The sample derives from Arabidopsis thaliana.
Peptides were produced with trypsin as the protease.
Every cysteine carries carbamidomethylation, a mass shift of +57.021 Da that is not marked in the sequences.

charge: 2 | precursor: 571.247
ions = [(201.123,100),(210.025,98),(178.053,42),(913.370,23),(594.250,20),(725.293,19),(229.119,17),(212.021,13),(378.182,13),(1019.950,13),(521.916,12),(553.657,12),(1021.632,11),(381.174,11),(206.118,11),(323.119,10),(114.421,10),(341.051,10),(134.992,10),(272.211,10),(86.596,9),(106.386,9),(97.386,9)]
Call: DLSTMSECAK
Posterior probability: 90%
Not ruled out: n/a
Modifications: only the fixed ones; Matched intensity: 39%; Backbone bonds with an ion: 4 of 9; Observed mass: 1140.479 Da; Order not fixed by the main ion series: D1-L2, S3-T4, S6-E7, C8-K10
Explained peaks: 201.123 (a2) | 229.119 (b2) | 378.182 (y3) | 594.250 (y5) | 725.293 (y6) | 913.370 (y8)